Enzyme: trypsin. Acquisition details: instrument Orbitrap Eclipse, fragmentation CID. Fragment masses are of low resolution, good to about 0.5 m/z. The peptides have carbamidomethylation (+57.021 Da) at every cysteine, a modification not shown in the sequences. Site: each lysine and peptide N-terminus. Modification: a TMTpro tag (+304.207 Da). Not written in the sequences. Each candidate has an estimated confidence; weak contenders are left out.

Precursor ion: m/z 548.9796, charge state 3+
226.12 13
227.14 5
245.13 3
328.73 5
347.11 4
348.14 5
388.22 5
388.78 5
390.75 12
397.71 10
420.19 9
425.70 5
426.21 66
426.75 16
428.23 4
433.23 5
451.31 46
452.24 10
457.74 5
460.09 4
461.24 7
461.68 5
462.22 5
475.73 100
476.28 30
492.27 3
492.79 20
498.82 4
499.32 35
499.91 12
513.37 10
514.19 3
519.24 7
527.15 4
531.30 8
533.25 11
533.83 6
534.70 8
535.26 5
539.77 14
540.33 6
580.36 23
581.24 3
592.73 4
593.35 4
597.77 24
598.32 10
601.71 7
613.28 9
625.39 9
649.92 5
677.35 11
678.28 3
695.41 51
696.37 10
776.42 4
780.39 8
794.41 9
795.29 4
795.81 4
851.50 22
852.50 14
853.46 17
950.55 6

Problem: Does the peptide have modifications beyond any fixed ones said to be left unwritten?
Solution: Negative.

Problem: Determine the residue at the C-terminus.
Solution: Lysine [K].

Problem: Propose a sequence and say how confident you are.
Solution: FWAAAVDEK 0.99

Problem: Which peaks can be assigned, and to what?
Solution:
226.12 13 y1 2+
227.14 5 unassigned
245.13 3 unassigned
328.73 5 unassigned
347.11 4 unassigned
348.14 5 unassigned
388.22 5 unassigned
388.78 5 unassigned
390.75 12 b4 2+
397.71 10 y4 2+
420.19 9 unassigned
425.70 5 unassigned
426.21 66 b5 2+
426.75 16 unassigned
428.23 4 unassigned
433.23 5 unassigned
451.31 46 y1
452.24 10 unassigned
457.74 5 unassigned
460.09 4 unassigned
461.24 7 unassigned
461.68 5 unassigned
462.22 5 unassigned
475.73 100 b6 2+
476.28 30 unassigned
492.27 3 unassigned
492.79 20 unassigned
498.82 4 unassigned
499.32 35 unassigned
499.91 12 unassigned
513.37 10 unassigned
514.19 3 unassigned
519.24 7 unassigned
527.15 4 unassigned
531.30 8 unassigned
533.25 11 b7 2+
533.83 6 unassigned
534.70 8 unassigned
535.26 5 unassigned
539.77 14 unassigned
540.33 6 unassigned
580.36 23 y2
581.24 3 y2 isotope
592.73 4 unassigned
593.35 4 unassigned
597.77 24 b8 2+ or y8 2+
598.32 10 unassigned
601.71 7 unassigned
613.28 9 unassigned
625.39 9 unassigned
649.92 5 unassigned
677.35 11 y3-H2O
678.28 3 y3-H2O isotope
695.41 51 y3
696.37 10 y3 isotope
776.42 4 y4-H2O
780.39 8 b4
794.41 9 y4
795.29 4 y4 isotope
795.81 4 unassigned
851.50 22 b5
852.50 14 b5 isotope
853.46 17 unassigned
950.55 6 b6